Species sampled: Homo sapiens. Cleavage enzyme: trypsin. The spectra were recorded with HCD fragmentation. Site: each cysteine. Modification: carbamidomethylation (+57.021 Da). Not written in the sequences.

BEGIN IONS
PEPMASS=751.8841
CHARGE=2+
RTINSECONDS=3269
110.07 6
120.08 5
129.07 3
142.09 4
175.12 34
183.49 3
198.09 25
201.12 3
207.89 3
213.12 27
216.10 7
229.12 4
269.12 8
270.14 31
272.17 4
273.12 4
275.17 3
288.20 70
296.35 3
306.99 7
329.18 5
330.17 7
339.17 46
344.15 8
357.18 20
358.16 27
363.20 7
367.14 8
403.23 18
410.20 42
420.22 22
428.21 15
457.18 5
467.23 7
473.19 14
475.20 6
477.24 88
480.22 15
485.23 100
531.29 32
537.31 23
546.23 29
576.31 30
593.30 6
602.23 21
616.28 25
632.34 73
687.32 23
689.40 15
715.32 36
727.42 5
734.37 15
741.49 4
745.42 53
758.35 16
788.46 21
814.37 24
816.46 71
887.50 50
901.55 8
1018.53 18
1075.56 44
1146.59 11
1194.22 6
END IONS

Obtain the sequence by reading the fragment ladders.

Precursor: m/z 751.8841; charge: 2+; neutral mass: 1501.754 Da.

y-ion ladder, read starting at the C-terminus, from H2O plus a proton (19.018):
y1 175.12: +156.10 = R
y2 288.20: +113.08 = L/I
y3 403.23: +115.03 = D
y4 531.29: +128.06 = Q
y5 632.34: +101.05 = T
y6 745.42: +113.08 = L/I
y7 816.46: +71.04 = A
y8 887.50: +71.04 = A
y9 1018.53: +131.03 = M
y10 1075.56: +57.03 = G
y11 1146.59: +71.03 = A
Going from the last y ion to the whole peptide (MH+): 356.17 = a stretch of undetermined residues

b ladder, starting at 1.007 for a proton, read from the N-terminus:
b1 142.09: +141.08 = V with the terminal +42.01
b2 213.12: +71.03 = A
b3 270.14: +57.02 = G
b4 357.18: +87.04 = S
b5 428.21: +71.03 = A
b6 485.23: +57.02 = G
b7 616.28: +131.05 = M
b8 687.32: +71.04 = A
b9 758.35: +71.03 = A

Record: peptide [Acetyl]-VAGSAGMAALTQDIR, matched; mass 1501.756 Da, calculated. The mass differences alone cannot distinguish L from I.

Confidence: 0.99
Peaks accounted for:
int(AG): 129.07
b1: 142.09
y1: 175.12
int(AGS-H2O): 198.09
int(DI-CO): 201.12
b2: 213.12
int(AGS): 216.10
int(DI): 229.12
b3: 270.14
int(GSAG): 273.12
y2: 288.20
a4: 329.18
b4-H2O: 339.17
b4: 357.18
y3: 403.23
b5-H2O: 410.20
b5: 428.21
b6-H2O: 467.23
b6: 485.23
y4: 531.29
b7: 616.28
y5: 632.34
b8: 687.32
y6-H2O: 727.42
y6: 745.42
b9: 758.35
y7: 816.46
y8: 887.50
y9: 1018.53
y10: 1075.56
y11: 1146.59